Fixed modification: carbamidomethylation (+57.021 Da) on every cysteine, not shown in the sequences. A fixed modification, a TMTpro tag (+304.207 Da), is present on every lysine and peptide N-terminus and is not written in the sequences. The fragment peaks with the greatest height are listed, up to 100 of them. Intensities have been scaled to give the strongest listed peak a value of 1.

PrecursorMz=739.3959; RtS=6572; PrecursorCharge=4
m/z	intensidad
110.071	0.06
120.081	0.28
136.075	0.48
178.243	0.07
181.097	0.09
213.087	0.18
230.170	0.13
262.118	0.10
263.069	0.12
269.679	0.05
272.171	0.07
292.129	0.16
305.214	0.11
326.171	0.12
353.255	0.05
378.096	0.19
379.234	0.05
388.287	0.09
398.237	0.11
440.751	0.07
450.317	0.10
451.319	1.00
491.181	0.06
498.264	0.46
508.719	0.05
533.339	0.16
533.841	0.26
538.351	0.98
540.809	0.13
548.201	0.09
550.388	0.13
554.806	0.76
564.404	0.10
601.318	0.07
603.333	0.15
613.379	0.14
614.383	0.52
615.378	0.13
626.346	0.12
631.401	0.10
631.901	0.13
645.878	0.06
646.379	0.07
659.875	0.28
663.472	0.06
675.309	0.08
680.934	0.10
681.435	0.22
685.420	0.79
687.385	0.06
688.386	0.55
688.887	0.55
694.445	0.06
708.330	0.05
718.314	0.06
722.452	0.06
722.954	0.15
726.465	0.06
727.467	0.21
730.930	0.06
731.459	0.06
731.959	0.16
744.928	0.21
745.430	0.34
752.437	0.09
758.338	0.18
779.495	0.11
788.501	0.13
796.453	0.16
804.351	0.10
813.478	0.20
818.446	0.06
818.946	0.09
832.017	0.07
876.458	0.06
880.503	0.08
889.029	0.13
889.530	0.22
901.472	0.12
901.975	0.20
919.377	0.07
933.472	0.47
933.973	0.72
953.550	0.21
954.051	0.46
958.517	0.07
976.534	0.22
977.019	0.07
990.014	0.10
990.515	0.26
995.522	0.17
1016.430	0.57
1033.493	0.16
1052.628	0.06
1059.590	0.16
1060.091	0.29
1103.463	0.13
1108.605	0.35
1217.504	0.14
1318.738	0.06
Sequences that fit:
#1 PGGVHQDLPLGLM[+15.9949]DDIYQFSK, 99%
Modified residues: oxidation on M13
Theoretical neutral mass: 2953.5505 Da
Precursor error: +1.4 ppm
Intensity explained: 56%
Protein: NADH dehydrogenase [ubiquinone] iron-sulfur protein 2, mitochondrial (NDUFS2, O75306)
Protein positions: 229-249
Neutral mass: 2953.554 Da
Order taken from the database: P1-V4
Labelled peaks: {"110.071": "immonium H", "120.081": "immonium F", "136.075": "immonium Y", "263.069": "internal-M[+15.9949]D", "269.679": "y2(2+)", "292.129": "internal-YQ", "305.214": "intact tag", "326.171": "internal-DLP", "378.096": "internal-M[+15.9949]DD", "398.237": "y4-H2O(2+)", "440.751": "b6(2+)", "451.319": "y1", "491.181": "internal-LM[+15.9949]DD", "498.264": "b7(2+)", "538.351": "y2", "554.806": "b8(2+)", "603.333": "b9(2+)", "615.378": "b4", "659.875": "b10(2+)", "685.420": "y3", "688.386": "b11(2+)", "688.887": "b11(2+) M+1", "744.928": "b12(2+)", "745.430": "b12(2+) M+1", "752.437": "b5", "796.453": "y4-NH3", "813.478": "y4", "818.446": "b13(2+)", "818.946": "b13(2+) M+1", "880.503": "b6", "933.472": "b15(2+)", "933.973": "b15(2+) M+1", "976.534": "y5", "990.014": "b16(2+)", "995.522": "b7", "1108.605": "b8", "1318.738": "b10"}

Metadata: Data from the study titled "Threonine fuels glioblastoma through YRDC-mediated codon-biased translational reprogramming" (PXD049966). The sample is from Homo sapiens. The sample: strain: GSC456; material: glioblastoma stem cells; health: glioblastoma; fraction: 04. The protein sample was treated with trypsin for digestion. Instrument = Orbitrap Fusion Lumos; fragmentation = HCD.